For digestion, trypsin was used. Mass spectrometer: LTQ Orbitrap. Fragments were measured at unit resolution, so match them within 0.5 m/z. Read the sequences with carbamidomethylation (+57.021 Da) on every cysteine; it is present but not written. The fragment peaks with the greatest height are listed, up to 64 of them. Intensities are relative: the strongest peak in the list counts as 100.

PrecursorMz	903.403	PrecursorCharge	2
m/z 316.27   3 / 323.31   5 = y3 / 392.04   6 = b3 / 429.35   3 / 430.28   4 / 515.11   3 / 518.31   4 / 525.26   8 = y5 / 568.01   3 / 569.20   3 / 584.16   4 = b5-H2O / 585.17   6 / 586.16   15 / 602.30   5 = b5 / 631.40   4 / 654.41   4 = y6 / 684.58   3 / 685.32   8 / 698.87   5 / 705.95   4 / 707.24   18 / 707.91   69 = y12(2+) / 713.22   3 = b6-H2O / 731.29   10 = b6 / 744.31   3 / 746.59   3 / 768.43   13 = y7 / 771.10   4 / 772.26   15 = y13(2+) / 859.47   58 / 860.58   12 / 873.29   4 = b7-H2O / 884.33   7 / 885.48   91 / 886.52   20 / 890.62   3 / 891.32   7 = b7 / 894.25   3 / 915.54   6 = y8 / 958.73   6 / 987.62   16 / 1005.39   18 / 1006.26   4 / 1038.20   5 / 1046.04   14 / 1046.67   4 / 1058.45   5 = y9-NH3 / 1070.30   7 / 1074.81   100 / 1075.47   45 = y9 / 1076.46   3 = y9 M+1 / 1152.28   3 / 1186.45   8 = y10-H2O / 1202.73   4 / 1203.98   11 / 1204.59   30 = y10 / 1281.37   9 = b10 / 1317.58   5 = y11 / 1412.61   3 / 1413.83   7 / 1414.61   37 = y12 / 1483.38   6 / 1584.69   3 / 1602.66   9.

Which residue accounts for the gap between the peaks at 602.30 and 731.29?
For a gap of 128.99, the match is glutamate (E), with residue mass 129.04.

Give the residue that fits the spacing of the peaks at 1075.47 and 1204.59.
The gap is 129.12, which matches glutamate (E), residue mass 129.04.

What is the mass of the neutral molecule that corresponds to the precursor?
1804.791 Da, calculated as (m/z − 1.00728) × 2.

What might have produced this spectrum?
FDEPIECFNESDLGK[Label:13C(6)] (near certain)

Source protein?
Superoxide dismutase 1 copper chaperone (CCS1, P40202), residues 153 to 167.